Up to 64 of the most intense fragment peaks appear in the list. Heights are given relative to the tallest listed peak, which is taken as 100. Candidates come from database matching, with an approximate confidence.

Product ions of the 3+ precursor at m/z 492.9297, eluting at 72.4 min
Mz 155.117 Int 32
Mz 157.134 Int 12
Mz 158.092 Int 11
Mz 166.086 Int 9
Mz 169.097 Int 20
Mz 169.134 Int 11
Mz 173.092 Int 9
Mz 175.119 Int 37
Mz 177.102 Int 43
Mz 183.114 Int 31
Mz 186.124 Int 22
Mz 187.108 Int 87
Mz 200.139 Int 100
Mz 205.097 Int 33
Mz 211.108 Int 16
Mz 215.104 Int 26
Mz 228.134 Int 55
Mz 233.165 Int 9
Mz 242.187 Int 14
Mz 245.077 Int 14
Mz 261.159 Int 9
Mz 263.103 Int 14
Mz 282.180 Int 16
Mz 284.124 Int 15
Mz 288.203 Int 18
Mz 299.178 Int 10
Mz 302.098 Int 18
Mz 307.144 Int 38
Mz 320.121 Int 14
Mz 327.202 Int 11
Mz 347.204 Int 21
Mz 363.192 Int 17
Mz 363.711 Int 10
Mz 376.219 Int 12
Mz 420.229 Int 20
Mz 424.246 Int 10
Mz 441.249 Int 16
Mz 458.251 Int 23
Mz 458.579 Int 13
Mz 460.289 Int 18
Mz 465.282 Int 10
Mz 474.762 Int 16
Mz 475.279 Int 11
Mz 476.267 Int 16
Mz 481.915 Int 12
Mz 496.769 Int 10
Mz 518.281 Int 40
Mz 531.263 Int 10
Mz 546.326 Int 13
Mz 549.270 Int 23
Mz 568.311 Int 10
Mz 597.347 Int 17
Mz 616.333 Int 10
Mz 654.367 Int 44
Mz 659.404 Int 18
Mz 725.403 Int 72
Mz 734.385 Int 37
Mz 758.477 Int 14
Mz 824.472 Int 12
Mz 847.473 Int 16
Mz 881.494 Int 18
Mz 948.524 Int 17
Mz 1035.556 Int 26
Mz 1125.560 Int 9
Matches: {"NLDVSTLK[Carbamidomethyl]ELC[Carbamidomethyl]K": 0.90}
Monoisotopic mass: 1475.7654 Da
Mass error: +1.3 ppm
Cleavages seen: 8 of 11
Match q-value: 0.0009
Order not shown by the fragments: N1-L2, D3-V4, C11-K12
Ion assignments: 200.14: a2, 211.11: b2-NH3, 228.13: b2, 307.14: y2, 420.23: y3, 424.25: y6(2+), 474.76: y7(2+), 518.28: y8(2+), 531.26: y4-H2O, 549.27: y4, 616.33: y10-H2O(2+), 734.39: y5, 847.47: y6, 948.52: y7, 1035.56: y8

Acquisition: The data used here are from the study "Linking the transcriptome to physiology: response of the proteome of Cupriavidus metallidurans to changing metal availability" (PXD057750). Sample source (organism): Cupriavidus metallidurans CH34. Sample details: medium: Tris-buffered mineral salt medium with sodium gluconate. Cleaved with trypsin. Instrument: Orbitrap Exploris 480; fragmentation: HCD.